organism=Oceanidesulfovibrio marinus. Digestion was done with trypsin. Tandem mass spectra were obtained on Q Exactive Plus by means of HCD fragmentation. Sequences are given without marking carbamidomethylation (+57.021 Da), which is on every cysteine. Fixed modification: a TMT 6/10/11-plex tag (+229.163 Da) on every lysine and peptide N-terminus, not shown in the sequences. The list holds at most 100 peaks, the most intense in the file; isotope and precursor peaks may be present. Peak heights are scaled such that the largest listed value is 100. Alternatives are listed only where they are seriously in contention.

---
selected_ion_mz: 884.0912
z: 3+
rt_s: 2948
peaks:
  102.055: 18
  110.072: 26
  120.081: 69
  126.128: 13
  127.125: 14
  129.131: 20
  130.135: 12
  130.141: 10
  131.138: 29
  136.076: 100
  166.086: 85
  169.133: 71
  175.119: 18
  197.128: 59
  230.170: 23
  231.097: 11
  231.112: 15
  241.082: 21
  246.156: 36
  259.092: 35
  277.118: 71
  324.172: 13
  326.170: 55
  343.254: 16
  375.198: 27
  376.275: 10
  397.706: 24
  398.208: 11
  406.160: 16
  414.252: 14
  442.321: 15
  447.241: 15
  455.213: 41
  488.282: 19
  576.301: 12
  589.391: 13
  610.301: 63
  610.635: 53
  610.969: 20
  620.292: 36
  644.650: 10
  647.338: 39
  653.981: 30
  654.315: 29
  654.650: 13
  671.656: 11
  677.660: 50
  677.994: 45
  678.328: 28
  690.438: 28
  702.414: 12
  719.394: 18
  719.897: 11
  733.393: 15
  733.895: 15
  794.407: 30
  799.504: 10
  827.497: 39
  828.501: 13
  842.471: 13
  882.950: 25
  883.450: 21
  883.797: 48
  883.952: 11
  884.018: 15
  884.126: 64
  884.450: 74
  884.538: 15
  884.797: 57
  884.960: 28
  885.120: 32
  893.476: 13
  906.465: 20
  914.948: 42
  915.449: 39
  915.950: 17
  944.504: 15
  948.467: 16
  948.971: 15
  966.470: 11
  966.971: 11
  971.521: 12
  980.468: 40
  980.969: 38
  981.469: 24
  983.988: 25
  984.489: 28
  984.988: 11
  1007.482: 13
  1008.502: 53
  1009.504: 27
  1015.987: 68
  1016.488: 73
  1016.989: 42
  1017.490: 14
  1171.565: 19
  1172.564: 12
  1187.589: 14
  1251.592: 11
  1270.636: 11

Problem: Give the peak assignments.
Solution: 102.06 is immonium E; 110.07 is immonium H; 120.08 is immonium F; 126.13 is reporter; 127.13 is reporter; 129.13 is reporter; 130.14 is reporter; 130.14 is reporter; 131.14 is reporter; 166.09 is y1; 230.17 is whole tag; 277.12 is y2-18; 326.17 is internal-PVE; 343.25 is b1; 406.16 is y3-18; 414.25 is b5^2; 442.32 is b2; 455.21 is internal-PVEE; 589.39 is b3; 620.29 is y5; 690.44 is b4; 733.39 is b11^2; 733.90 is b11^2+i; 799.50 is a5; 827.50 is b5; 828.50 is b5+i; 914.95 is b14^2; 915.45 is b14^2+i; 915.95 is b14^2+2i; 980.47 is b15^2; 980.97 is b15^2+i; 981.47 is b15^2+2i; 1015.99 is b16^2; 1016.49 is b16^2+i; 1016.99 is b16^2+2i; 1017.49 is b16^2+3i

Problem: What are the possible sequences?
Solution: LVFTHPFEAGHTM[+15.9949]DMAPVEEF
Reliability: highly likely, 95%

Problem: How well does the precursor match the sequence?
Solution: Theoretical m/z 884.0888; mass error +2.7 ppm.

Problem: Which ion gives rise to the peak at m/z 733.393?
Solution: At m/z 733.393: b11^2, corresponding to the first 11 residues (LVFTHPFEAGH), charge 2+.